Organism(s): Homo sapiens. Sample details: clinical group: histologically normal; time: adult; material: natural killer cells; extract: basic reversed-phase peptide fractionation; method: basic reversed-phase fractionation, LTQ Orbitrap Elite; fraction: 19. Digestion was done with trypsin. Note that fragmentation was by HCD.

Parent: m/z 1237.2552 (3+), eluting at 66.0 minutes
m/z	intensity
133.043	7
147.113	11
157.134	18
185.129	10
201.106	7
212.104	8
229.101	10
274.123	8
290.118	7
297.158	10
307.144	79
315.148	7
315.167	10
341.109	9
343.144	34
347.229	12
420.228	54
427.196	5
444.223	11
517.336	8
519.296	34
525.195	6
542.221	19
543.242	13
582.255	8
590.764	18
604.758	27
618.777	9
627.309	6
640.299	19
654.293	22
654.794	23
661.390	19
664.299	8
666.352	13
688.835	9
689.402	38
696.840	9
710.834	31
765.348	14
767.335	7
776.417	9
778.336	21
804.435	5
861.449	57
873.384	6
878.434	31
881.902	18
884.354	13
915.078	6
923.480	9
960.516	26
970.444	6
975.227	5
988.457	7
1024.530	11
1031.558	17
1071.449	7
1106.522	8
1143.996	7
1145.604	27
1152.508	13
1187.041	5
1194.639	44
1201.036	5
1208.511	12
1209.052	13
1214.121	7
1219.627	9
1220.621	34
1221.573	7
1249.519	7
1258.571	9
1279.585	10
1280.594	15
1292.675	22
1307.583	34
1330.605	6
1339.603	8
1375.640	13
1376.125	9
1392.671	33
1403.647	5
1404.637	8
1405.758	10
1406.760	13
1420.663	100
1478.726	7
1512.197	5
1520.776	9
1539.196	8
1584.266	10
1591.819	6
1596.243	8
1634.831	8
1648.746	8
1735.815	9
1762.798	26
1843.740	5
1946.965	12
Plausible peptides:
  ALENDPDC(+57.02)RHVIPMNPNTNDLFNAVGDGIVLC(+57.02)K at M+1 - 90%
PTMs: carbamidomethylation on C8 and carbamidomethylation on C32; Intensity explained: 67%; Cleavages seen: 24 of 32; Protein's organism: Homo sapiens; Observed mass: 3708.744 Da (M+1 peak)
Marked peaks:
147.113  y1 +K
307.144  y2 +C(+57.02)
420.228  y3 +L
519.296  y4 +V
689.402  y6 +GI
804.435  y7 +D
861.449  y8 +G
960.516  y9 +V
1031.558  y10 +A
1145.604  y11 +N
1292.675  y12 +F
1405.758  y13 +L
1520.776  y14 +D
1634.831  y15 +N
1946.965  y18 +PNT
185.129  b2 +AL
543.242  b5 +END
640.299  b6 +P
1071.449  b9 +DC(+57.02)R
1208.511  b10 +H
604.758  b10^2
1307.583  b11 +V
654.293  b11^2
1420.663  b12 +I
710.834  b12^2
1648.746  b14 +PM
1762.798  b15 +N
881.902  b15^2
1152.508  b20^2
1209.052  b21^2 +L
1339.603  b23^2 +FN
1539.196  b28^2
290.118  y2-NH3
1403.647  b12-NH3
873.384  b15-NH3^2
1143.996  b20-NH3^2
1330.605  b23-H2O^2
157.134  a2
1279.585  a11
1392.671  a12
201.106  internal-PM-CO
212.104  internal-NP
229.101  internal-PM
274.123  internal-LC(+57.02)
343.144  internal-PMN
427.196  internal-NPNT
542.221  internal-PNTND
765.348  internal-PDC(+57.02)RHV
133.043  immonium C(cam)
654.794  b11^2+i
1280.594  a11+i
1406.760  y13+i